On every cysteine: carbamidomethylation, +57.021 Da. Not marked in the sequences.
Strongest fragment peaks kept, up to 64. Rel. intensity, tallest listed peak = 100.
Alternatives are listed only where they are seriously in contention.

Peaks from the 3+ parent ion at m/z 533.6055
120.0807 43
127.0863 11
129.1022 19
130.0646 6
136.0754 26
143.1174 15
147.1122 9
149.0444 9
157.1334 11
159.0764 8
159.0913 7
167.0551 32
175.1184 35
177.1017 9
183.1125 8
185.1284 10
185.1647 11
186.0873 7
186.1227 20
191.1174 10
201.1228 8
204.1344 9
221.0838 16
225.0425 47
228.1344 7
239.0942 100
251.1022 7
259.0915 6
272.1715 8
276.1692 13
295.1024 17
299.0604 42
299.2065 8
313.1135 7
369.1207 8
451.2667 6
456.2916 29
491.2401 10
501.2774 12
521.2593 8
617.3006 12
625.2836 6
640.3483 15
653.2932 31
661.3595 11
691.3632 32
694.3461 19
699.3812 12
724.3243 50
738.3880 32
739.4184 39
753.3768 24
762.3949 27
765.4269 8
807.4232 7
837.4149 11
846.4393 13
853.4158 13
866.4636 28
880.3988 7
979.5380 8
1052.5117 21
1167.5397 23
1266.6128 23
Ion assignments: 147.1122 -> y1, 521.2593 -> y5, 691.3632 -> y7, 762.3949 -> y8, 653.2932 -> b6, 724.3243 -> b7, 837.4149 -> b8, 129.1022 -> y1-H2O, 201.1228 -> y2-NH3
ID: HVTDEAALAGLTDSAK (very likely, 90%)
Elemental formula: C67H111N19O26; Theoretical neutral mass: 1597.7948 Da; Error: -0.1 ppm; Explained intensity: 17%; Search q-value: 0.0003; Measured neutral mass: 1597.795 Da

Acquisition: This sample is of Pseudomonas aeruginosa BWHPSA046 origin. The sample: strain: PAO1; material: total cell lysate; extract: streptavidin enrichment of desthiobiotin-clicked proteins. The digestion used trypsin. Run on Q Exactive Plus. Fragment m/z values are singly charged equivalents where a charge could be assigned, and as recorded otherwise.